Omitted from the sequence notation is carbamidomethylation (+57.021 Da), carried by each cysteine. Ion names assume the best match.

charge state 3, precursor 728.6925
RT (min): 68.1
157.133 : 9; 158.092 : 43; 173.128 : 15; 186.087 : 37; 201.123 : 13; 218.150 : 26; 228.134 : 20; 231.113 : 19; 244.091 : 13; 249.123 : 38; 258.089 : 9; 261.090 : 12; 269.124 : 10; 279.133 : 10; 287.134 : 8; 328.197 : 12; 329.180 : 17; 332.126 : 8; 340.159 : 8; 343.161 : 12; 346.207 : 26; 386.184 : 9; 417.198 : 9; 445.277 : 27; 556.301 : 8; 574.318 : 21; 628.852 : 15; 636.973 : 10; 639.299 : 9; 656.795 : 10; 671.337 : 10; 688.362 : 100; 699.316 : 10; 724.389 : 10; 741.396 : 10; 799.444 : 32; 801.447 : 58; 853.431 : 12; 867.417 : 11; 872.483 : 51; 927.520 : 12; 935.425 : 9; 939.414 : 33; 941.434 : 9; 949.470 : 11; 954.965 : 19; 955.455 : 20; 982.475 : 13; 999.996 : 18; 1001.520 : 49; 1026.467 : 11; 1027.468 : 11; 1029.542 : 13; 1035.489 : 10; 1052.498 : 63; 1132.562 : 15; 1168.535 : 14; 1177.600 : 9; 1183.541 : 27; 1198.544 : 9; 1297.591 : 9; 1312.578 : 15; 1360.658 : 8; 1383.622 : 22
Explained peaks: 218.15 [y2+ +AK], 346.21 [y3+ +Q], 445.28 [y4+ +V], 574.32 [y5+ +E], 688.36 [y6+ +N], 801.45 [y7+ +I], 872.48 [y8+ +A], 1001.52 [y9+ +E], 1132.56 [y10+ +M], 949.47 [y17++], 1000.00 [y18++ +T], 186.09 [b2+ +NA], 287.13 [b3+ +T], 939.41 [b9+], 1052.50 [b10+ +L], 1183.54 [b11+ +M], 1312.58 [b12+ +E], 656.80 [b12++], 1383.62 [b13+ +A], 201.12 [y2-NH3+], 328.20 [y3-H2O+], 329.18 [y3-NH3+], 671.34 [y6-NH3+], 269.12 [b3-H2O+], 340.16 [b4-H2O+], 158.09 [a2+], 228.13 [internal IN], 244.09 [internal NE], 261.09 [internal ME], 332.13 [internal MEA], 343.16 [internal NEV]
Suggested sequence: NATAVTHEDLMEAINEVQAK
Estimated probability: 99%
Lower-ranked matches: nothing close
PTMs: none
Elemental formula: C91H150N26O34S
Mass error: +1.3 ppm
Share of listed intensity explained: 65%
Cleavages seen: 12 of 19
Protein match: AAA+ ATPase domain-containing protein (100115023, A0A7M7GEU2)
Location: 400-419
Protein's organism: Nasonia vitripennis
Neutral mass: 2183.056 Da
Order not shown by the fragments: N1-A2, A4-D9, A19-K20
Further peaks fit a co-eluting peptide: EFPCKLLEGEEEETYLAK [z=3] - 724.39 [y6+], 853.43 [y7+], 982.48 [y8+], 1168.54 [y10+]

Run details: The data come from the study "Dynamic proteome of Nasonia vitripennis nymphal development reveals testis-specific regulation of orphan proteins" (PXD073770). The sample material stems from Nasonia vitripennis. The enzyme used for digestion was trypsin. Instrument: Q Exactive HF.